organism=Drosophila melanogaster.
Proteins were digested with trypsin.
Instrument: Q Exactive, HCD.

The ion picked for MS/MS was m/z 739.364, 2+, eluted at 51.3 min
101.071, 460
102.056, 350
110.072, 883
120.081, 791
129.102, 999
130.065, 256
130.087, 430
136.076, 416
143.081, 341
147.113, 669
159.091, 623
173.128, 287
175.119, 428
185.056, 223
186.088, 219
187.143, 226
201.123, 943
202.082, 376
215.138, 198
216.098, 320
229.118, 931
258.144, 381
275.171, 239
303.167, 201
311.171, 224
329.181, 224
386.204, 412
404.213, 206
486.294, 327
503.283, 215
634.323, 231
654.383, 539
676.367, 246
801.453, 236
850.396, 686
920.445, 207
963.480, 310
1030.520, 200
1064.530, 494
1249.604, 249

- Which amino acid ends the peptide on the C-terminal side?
  Lysine, i.e. K.

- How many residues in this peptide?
  It has 13 residues.

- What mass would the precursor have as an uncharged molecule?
  The neutral mass is 1476.713 Da, from (m/z − 1.00728) × 2.

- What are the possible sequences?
  VEGQTLSEMVEQK
Est. probability: 99%
Close rivals: none found

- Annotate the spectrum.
  101.071 (Q immonium), 102.056 (E immonium), 129.102 (y1-H2O), 130.087 (y1-NH3), 147.113 (y1), 201.123 (a2), 229.118 (b2), 258.144 (a3), 275.171 (y2), 386.204 (y3-H2O), 404.213 (y3), 503.283 (y4), 634.323 (y5), 850.396 (y7), 963.480 (y8), 1064.530 (y9), 1249.604 (y11)

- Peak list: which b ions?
  b2.

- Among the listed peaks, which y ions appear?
  y1, y2, y3, y4, y5, y7, y8, y9 and y11.

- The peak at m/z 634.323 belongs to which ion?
  The peak at m/z 634.323 belongs to y5, i.e. the last 5 residues (MVEQK), charge 1+.

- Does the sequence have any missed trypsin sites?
  None present.